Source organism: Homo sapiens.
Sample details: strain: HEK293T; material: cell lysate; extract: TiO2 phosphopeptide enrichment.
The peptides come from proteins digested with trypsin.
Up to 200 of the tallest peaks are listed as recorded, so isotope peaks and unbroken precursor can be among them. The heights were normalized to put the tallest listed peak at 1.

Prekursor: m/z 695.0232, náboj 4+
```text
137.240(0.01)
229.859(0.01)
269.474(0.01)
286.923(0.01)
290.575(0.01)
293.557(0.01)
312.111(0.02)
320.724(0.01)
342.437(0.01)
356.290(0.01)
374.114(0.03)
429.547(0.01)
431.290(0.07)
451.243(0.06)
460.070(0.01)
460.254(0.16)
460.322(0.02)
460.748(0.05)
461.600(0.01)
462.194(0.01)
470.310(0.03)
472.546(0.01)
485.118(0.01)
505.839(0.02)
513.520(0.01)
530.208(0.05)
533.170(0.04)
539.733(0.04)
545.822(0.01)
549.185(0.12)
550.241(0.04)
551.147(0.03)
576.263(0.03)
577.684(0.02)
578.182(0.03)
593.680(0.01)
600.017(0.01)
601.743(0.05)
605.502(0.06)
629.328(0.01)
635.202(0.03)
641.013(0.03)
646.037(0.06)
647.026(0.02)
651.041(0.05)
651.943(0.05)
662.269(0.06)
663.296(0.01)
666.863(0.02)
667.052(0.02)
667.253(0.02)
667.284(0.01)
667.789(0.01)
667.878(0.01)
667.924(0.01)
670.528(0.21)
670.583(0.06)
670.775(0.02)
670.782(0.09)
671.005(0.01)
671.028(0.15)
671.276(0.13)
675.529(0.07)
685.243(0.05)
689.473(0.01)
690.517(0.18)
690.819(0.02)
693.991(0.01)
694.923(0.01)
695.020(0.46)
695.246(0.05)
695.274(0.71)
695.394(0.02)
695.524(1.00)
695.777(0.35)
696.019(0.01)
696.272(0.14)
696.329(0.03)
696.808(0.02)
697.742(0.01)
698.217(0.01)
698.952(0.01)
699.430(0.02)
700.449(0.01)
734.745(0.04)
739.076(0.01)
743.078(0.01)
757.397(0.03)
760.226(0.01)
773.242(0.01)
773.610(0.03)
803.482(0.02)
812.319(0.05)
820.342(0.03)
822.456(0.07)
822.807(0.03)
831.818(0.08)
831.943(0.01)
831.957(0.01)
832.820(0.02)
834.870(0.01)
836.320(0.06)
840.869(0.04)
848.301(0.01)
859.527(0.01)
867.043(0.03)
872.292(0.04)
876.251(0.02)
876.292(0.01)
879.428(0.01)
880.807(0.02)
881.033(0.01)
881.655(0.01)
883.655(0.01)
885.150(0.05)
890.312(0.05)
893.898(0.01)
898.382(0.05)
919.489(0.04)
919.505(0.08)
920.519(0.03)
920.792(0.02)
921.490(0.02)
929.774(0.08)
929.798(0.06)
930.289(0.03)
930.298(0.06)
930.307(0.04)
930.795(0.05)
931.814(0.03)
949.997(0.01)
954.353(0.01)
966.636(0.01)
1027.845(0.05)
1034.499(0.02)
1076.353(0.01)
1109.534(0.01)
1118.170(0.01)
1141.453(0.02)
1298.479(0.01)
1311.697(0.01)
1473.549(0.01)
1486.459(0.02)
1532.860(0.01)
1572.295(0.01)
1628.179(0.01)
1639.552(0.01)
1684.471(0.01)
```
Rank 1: DRPHAS(ph)GT(ph)DGDESEEDPPEHKPSK (prob. 0.90)
Error: -0.5 ppm
Share of listed intensity explained: 24%
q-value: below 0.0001
Organism: Homo sapiens
Neutral mass: 2776.064 Da
Order not fixed by the main ion series: D1-T8, E12-E15, P18-H20, K21-K24
Assigned peaks:
  451.243 y_8-H2O^2
  460.254 y_8^2
  549.185 b_9^2
  577.684 b_10^2
  635.202 b_11^2
  670.528 p-H3PO4^4
  670.775 p-H3PO4^4 isotope
  670.782 p-H3PO4^4 isotope
  671.028 p-H3PO4^4 2nd isotope
  671.276 p-H3PO4^4 3rd isotope
  690.517 p-H2O^4
  773.610 b_20^3
  822.456 y_7
  840.869 y_15^2
  872.292 b_15^2
  880.807 b_16-H3PO4^2
  898.382 y_16^2
  919.505 y_8
  920.792 b_16-H2O^2
  929.798 b_16^2
  930.298 b_16^2 isotope
  930.307 b_16^2 isotope
  930.795 b_16^2 2nd isotope